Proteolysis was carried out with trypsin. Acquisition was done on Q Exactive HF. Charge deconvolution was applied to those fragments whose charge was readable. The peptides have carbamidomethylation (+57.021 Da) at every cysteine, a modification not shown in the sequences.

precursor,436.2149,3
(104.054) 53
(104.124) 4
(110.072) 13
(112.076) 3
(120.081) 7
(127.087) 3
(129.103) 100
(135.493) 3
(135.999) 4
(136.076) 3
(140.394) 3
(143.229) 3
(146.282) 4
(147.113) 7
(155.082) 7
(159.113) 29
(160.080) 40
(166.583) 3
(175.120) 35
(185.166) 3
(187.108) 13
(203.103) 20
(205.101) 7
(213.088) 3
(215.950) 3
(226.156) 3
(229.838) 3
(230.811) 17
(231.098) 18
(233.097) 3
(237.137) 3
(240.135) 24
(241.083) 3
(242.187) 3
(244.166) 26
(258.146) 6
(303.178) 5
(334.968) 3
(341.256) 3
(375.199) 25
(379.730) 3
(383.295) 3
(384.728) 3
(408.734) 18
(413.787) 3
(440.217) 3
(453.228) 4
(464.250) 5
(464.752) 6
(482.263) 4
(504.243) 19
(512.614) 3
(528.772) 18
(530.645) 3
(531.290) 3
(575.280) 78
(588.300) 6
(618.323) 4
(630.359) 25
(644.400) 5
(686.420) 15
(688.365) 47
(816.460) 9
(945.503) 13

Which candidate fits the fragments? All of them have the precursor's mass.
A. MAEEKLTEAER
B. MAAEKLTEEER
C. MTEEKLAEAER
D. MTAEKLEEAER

Answer: C

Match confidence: 99%
Peak assignments:
175.12,y1
375.20,y3
504.24,y4
575.28,y5
688.37,y6
816.46,y7
408.73,y7²⁺
945.50,y8
588.30,y10²⁺
233.10,b2
464.25,y8-H2O²⁺
528.77,y9-H2O²⁺
205.10,a2
203.10,TE-CO internal
213.09,TE-H2O internal
231.10,TE internal
240.14,EK-H2O internal
242.19,KL internal
258.15,EK internal
104.05,immonium M